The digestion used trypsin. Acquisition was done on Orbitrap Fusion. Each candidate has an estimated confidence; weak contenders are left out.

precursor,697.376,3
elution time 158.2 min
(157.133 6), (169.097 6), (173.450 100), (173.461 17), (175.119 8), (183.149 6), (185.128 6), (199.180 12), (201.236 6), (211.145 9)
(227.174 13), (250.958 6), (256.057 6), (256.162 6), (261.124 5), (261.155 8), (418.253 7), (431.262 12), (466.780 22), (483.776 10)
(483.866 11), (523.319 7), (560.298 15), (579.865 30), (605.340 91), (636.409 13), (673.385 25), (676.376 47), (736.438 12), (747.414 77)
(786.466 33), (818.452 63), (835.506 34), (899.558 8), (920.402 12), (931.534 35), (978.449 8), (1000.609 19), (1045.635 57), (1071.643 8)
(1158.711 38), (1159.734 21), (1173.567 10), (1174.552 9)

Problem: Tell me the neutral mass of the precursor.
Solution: Taking the proton mass 1.00728 off the m/z and then multiplying by 3 gives 2089.106 Da.

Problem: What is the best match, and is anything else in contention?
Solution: LANNDYTQVATIILEGLGGK, confident, 99%

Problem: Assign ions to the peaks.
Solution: 157.133 [a2] | 185.128 [b2] | 261.155 [y3] | 431.262 [y5] | 560.298 [y6] | 673.385 [y7] | 786.466 [y8] | 899.558 [y9] | 920.402 [b8] | 1000.609 [y10] | 1071.643 [y11] | 1173.567 [b11-H2O] | 1174.552 [b11-NH3]
Likely interfering peptide: IIGPNAAVVPLIIAAAPYIGR, charge 3, m/z 697.09; its peaks: 175.119 [y1] | 227.174 [b2] | 605.340 [y5] | 676.376 [y6] | 736.438 [b8] | 747.414 [y7] | 818.452 [y8] | 931.534 [y9] | 1045.635 [b11]